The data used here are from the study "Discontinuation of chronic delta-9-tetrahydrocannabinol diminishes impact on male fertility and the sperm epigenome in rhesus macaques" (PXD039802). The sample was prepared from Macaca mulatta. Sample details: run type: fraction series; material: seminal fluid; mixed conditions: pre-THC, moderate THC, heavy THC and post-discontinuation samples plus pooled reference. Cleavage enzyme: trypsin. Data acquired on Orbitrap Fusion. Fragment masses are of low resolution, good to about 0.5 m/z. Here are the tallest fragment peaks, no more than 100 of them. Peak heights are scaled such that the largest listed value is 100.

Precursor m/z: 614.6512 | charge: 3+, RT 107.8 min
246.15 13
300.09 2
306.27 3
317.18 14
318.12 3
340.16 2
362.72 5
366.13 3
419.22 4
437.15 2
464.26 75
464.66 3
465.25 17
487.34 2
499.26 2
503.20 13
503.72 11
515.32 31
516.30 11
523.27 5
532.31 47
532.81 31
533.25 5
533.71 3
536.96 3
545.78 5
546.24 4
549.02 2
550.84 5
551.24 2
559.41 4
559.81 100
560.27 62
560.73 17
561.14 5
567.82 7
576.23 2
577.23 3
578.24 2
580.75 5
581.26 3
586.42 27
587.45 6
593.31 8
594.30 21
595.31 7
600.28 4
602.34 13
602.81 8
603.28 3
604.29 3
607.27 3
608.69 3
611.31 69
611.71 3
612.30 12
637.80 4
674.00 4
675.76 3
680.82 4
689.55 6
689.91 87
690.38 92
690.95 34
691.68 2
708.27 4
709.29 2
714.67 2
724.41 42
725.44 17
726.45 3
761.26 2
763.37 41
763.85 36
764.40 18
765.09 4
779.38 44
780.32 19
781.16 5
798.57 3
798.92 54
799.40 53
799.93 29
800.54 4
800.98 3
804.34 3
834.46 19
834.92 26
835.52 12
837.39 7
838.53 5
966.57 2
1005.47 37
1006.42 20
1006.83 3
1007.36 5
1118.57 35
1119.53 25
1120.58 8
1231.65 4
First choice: [TMTpro]-C[Carbamidomethyl]NISHFSDIFAAR (very likely, 90%)
Molecular formula: C75[13C]7H125N21[15N]2O23S
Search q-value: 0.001
Protein's organism: Macaca mulatta
Residues the ladder does not order: C1-D8
What each peak is:
mz,ion
246.15,y2+
317.18,y3+
464.26,y4+
577.23,y5+
763.37,b10++
798.92,b11++
834.46,b12++
551.24,a2+
532.31,y9++ or b6++
779.38,y7+ or b4+